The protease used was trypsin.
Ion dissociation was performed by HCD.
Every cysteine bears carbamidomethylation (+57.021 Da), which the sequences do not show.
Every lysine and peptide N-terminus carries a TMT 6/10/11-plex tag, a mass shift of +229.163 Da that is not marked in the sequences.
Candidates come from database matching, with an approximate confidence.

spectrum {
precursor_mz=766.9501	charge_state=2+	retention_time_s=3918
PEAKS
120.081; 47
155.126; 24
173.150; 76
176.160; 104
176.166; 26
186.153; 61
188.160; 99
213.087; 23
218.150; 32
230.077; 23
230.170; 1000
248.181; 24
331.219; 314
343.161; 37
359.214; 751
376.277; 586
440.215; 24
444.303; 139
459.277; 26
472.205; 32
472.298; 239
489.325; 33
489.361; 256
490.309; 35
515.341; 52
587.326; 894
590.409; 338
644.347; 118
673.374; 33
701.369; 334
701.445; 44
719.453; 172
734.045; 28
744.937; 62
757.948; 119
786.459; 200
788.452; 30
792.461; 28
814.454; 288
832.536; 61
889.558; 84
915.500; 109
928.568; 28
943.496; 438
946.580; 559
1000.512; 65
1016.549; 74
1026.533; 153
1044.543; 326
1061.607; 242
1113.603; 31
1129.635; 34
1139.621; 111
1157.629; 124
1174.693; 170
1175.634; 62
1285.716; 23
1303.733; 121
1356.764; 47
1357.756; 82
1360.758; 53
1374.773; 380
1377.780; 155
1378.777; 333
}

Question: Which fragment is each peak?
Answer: internal-DGG (230.077) | intact tag (230.170) | a1 (331.219) | internal-IDGG (343.161) | b1 (359.214) | y1 (376.277) | a2 (444.303) | b2 (472.298) | y2 (489.361) | b3 (587.326) | y3 (590.409) | b4 (644.347) | a5 (673.374) | b5 (701.369) | y4-H2O (701.445) | y4 (719.453) | parent-H2O(2+) (757.948) | a6 (786.459) | b6 (814.454) | y5 (832.536) | y6 (889.558) | a7 (915.500) | y7-H2O (928.568) | b7 (943.496) | y7 (946.580) | a8 (1016.549) | b8-H2O (1026.533) | b8 (1044.543) | y8 (1061.607) | a9 (1129.635) | b9-H2O (1139.621) | b9 (1157.629) | y9 (1174.693)

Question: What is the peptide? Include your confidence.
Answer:
- EIDGGLETIK - 99%

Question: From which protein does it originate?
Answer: Electron transfer flavoprotein subunit beta (Etfb, Q8MR58), residues 164 to 173.